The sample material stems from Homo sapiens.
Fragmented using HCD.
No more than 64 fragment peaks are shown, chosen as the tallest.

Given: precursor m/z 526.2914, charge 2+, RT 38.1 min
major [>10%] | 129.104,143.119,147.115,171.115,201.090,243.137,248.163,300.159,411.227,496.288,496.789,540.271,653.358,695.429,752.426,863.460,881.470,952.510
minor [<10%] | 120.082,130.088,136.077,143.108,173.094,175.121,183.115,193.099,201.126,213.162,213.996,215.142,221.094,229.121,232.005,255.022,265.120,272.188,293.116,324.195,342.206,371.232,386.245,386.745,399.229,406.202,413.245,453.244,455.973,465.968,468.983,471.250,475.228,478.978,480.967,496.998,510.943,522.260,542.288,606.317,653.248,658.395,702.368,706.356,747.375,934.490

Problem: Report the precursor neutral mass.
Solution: 1050.568 Da = 2 × (m/z − 1.00728).

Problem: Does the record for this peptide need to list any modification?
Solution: No reportable modification.

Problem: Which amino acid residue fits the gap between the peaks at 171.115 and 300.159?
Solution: Gap 129.044: glutamate (E), residue mass 129.043.

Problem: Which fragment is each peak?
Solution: y1 +K = 147.115 | y2 +T = 248.163 | y3 +Y = 411.227 | y4 +E = 540.271 | y5 +L = 653.358 | y6 +V = 752.426 | y7 +E = 881.470 | y8 +A = 952.510 | b2 +VA = 171.115 | b3 +E = 300.159 | b4 +V = 399.229 | y1-H2O = 129.104 | y1-NH3 = 130.088 | y4-H2O = 522.260 | y7-H2O = 863.460 | y8-H2O = 934.490 | a2 = 143.119 | a4 = 371.232 | int AE-CO = 173.094 | int AE = 201.090 | int EV-CO = 201.126 | int VL = 213.162 | int LE-CO = 215.142 | int EV = 229.121 | int LE = 243.137 | int YT = 265.120 | int EY = 293.116 | int EVL-H2O = 324.195 | int EVL = 342.206 | int LEY = 406.202 | int AEVL = 413.245 | int EVLE = 471.250 | immonium Y = 136.077

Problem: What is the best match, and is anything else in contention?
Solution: VAEVLEYTK (prob. 99%)